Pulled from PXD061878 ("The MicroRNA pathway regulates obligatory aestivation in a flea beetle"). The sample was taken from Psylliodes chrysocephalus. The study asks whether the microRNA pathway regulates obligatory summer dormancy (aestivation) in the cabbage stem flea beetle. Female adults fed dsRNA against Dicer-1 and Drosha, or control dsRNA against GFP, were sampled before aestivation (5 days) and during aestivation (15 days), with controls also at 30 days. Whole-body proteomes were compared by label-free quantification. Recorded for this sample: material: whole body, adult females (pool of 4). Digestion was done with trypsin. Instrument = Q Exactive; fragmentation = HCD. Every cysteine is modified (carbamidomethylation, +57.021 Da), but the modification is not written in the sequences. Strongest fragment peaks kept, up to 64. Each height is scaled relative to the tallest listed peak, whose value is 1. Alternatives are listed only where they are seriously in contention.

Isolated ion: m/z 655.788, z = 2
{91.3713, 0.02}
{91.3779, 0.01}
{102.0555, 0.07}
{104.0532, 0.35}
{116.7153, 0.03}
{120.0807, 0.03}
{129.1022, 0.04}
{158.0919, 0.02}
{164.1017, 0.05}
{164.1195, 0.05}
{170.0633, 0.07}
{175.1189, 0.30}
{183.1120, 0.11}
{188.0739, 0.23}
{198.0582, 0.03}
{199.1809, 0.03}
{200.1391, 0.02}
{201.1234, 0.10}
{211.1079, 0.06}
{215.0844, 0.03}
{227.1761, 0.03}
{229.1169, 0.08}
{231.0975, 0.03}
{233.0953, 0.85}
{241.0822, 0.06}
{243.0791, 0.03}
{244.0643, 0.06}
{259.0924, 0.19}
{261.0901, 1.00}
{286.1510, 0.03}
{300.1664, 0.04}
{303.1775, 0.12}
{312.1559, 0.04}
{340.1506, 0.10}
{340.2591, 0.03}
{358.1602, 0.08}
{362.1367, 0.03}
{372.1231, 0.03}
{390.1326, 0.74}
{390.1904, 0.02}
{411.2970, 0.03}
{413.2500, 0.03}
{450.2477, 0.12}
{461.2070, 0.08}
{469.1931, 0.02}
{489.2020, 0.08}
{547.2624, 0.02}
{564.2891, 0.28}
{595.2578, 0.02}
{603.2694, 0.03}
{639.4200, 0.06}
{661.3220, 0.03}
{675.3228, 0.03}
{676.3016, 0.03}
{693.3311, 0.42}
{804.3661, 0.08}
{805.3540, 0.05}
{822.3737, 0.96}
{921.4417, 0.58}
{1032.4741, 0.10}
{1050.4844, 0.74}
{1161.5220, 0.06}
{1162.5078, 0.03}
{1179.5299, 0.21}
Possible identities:
1) MEEVEENFQR | 0.99
Modifications: none | Cleavages seen: 9 of 9 | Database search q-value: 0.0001 | From protein: Pyruvate carboxylase (PSYICH_LOCUS11609, A0A9P0CYZ9) | Residues: 204-213 | Precursor neutral mass: 1309.561 Da
Marked peaks:
{91.3713, 0.02} = ?
{91.3779, 0.01} = ?
{102.0555, 0.07} = immonium E
{104.0532, 0.35} = immonium M
{116.7153, 0.03} = ?
{120.0807, 0.03} = immonium F
{129.1022, 0.04} = ?
{158.0919, 0.02} = y1-17
{164.1017, 0.05} = ?
{164.1195, 0.05} = ?
{170.0633, 0.07} = ?
{175.1189, 0.30} = y1
{183.1120, 0.11} = ?
{188.0739, 0.23} = ?
{198.0582, 0.03} = ?
{199.1809, 0.03} = ?
{200.1391, 0.02} = ?
{201.1234, 0.10} = internal EV-28
{211.1079, 0.06} = internal EV-18
{215.0844, 0.03} = ?
{227.1761, 0.03} = ?
{229.1169, 0.08} = internal EV
{231.0975, 0.03} = internal EE-28
{233.0953, 0.85} = a2
{241.0822, 0.06} = internal EE-18
{243.0791, 0.03} = b2-18
{244.0643, 0.06} = ?
{259.0924, 0.19} = internal EE
{261.0901, 1.00} = b2
{286.1510, 0.03} = y2-17
{300.1664, 0.04} = ?
{303.1775, 0.12} = y2
{312.1559, 0.04} = ?
{340.1506, 0.10} = internal EEV-18
{340.2591, 0.03} = ?
{358.1602, 0.08} = internal EEV
{362.1367, 0.03} = a3
{372.1231, 0.03} = b3-18
{390.1326, 0.74} = b3
{390.1904, 0.02} = ?
{411.2970, 0.03} = ?
{413.2500, 0.03} = ?
{450.2477, 0.12} = y3
{461.2070, 0.08} = a4
{469.1931, 0.02} = ?
{489.2020, 0.08} = b4
{547.2624, 0.02} = y4-17
{564.2891, 0.28} = y4
{595.2578, 0.02} = ?
{603.2694, 0.03} = ?
{639.4200, 0.06} = ?
{661.3220, 0.03} = ?
{675.3228, 0.03} = y5-18
{676.3016, 0.03} = y5-17
{693.3311, 0.42} = y5
{804.3661, 0.08} = y6-18
{805.3540, 0.05} = y6-17
{822.3737, 0.96} = y6
{921.4417, 0.58} = y7
{1032.4741, 0.10} = y8-18
{1050.4844, 0.74} = y8
{1161.5220, 0.06} = y9-18
{1162.5078, 0.03} = y9-17
{1179.5299, 0.21} = y9